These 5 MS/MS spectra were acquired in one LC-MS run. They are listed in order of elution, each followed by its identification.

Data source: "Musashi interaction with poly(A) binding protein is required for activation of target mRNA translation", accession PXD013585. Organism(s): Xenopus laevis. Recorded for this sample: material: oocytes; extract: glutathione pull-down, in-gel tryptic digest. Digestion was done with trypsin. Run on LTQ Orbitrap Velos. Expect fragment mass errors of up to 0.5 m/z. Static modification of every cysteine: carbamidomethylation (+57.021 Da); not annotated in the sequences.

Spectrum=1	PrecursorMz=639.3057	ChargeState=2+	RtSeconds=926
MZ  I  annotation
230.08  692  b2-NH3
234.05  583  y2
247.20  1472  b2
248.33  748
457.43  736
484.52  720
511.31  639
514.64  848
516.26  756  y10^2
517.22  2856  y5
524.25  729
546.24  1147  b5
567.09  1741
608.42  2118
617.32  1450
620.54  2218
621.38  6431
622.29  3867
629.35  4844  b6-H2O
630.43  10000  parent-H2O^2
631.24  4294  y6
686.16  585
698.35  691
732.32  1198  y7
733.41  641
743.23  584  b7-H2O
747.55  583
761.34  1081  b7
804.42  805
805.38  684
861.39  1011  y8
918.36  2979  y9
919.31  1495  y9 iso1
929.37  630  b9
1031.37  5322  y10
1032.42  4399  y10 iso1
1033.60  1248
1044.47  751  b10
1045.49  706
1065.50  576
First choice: VM(ox)LGETNPADSK, 0.90

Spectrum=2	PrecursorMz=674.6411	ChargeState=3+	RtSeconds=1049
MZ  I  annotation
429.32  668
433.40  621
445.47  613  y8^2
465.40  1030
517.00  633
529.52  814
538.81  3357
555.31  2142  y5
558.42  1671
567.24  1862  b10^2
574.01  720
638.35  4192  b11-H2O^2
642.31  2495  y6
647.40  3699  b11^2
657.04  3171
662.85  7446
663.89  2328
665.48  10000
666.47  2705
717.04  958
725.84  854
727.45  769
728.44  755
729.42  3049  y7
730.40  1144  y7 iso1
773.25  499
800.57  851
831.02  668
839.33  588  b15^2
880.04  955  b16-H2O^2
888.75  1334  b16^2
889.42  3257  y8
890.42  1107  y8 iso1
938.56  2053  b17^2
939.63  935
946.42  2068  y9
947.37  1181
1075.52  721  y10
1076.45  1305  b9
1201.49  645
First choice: SM(ox)HQAQTM(ox)EGCSSPIVVK, 0.98

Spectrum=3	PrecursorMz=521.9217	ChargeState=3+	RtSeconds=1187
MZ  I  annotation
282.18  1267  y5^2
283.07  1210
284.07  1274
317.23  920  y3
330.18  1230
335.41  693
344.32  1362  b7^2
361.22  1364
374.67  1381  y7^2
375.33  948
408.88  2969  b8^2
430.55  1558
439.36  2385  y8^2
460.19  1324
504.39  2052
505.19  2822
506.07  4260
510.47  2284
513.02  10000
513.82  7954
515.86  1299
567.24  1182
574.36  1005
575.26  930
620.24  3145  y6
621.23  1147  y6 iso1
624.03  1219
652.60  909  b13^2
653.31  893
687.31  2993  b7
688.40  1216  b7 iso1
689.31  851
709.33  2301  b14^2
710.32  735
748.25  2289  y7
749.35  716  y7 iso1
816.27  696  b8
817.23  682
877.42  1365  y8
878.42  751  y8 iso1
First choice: APGM(ox)NSIEQGM(ox)VGLK, 0.90

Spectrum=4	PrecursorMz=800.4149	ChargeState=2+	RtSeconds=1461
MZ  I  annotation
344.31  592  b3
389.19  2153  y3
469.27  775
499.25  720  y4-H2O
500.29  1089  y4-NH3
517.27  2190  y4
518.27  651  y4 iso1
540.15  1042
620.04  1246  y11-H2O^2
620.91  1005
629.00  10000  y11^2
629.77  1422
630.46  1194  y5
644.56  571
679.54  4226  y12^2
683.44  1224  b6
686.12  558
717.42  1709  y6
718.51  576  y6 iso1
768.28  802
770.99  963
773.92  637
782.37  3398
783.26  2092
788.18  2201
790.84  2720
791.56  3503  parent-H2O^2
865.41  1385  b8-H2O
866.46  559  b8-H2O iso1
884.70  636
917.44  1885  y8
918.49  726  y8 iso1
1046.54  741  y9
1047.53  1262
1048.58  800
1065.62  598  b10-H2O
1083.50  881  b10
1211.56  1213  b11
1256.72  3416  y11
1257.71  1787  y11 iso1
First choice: ELTPLEEASIQNQK, 0.99

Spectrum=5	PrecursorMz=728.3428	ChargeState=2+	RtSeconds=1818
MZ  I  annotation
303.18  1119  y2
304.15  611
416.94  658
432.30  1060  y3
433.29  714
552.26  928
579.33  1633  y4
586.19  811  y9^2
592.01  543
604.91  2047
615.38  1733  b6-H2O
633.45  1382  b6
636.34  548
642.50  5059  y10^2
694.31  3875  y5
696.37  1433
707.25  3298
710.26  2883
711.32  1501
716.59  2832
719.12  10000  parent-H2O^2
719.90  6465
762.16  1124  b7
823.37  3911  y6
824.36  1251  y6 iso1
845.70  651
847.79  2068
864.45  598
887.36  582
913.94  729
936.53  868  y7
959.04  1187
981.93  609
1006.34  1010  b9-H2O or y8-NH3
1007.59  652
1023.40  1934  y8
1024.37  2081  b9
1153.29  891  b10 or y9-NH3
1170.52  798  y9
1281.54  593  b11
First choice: ATIM(ox)SLEDFEQR, 0.99